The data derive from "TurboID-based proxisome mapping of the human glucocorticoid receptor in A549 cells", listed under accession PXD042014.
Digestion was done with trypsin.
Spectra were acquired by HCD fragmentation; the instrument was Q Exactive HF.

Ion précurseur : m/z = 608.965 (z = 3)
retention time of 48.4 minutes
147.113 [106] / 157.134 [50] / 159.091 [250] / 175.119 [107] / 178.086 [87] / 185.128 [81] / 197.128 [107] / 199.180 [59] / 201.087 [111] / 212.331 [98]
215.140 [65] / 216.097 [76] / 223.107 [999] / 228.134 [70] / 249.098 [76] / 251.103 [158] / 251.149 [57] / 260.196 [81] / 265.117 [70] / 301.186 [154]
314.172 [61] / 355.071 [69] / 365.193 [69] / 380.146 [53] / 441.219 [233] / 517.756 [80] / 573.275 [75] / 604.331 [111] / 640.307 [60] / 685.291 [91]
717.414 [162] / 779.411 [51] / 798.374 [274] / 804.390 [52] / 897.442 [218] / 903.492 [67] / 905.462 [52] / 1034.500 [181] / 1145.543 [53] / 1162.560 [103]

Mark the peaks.
223.107 = a2, 798.374 = y6, 441.219 = y3, 897.442 = y7, 1034.500 = y8, 251.103 = b2, 201.087 = EA internal, 175.119 = y1, 1162.560 = y9, 685.291 = y5, 185.128 = AL internal, 517.756 = y8²⁺, 573.275 = y9-NH3²⁺, 228.134 = VQ internal, 365.193 = VQH internal, 314.172 = EAL internal, 380.146 = b3, 1145.543 = y9-NH3, 157.134 = AL-CO internal

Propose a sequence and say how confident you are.
SYEALVQHVIEDHER
Estimated probability: 0.99

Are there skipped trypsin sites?
None were missed.

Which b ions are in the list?
b2 and b3.

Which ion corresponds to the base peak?
The ion a2 gives the peak at m/z 223.107; it corresponds to the first 2 residues (SY), charge 1+, minus CO.